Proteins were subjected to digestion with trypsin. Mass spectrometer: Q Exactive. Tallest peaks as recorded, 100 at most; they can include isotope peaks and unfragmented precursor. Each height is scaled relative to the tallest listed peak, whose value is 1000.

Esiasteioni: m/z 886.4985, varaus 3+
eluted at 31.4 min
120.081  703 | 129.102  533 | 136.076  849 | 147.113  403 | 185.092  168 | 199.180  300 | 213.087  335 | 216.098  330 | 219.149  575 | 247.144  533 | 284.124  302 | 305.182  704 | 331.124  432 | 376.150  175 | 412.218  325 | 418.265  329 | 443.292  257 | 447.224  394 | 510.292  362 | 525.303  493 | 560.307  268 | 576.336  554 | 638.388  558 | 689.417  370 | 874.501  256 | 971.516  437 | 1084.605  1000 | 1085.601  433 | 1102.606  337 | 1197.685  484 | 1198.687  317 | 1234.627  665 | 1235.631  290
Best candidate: VFAEIKPDAILILGDTNSALSAISAK - 90%
Modifications: none
Chemical formula: C120H201N29O38
Calculated mass: 2656.4687 Da
Mass error: +1.9 ppm
Explained intensity: 78%
Cleavages seen: 12 of 25
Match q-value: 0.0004
Peak identities:
147.11 → y1
305.18 → y3
418.27 → y4
576.34 → y6
689.42 → y7
1234.63 → y13
247.14 → b2
447.22 → b4
560.31 → b5
971.52 → b9
1084.61 → b10
1197.69 → b11
129.10 → y1-H2O
219.15 → a2
185.09 → PD-CO internal
213.09 → PD internal
216.10 → TN internal
284.12 → PDA internal
331.12 → DTN internal
412.22 → KPDA internal
510.29 → PDAIL internal
120.08 → imm. F
1085.60 → b10 isotope
1198.69 → b11 isotope
1235.63 → y13 isotope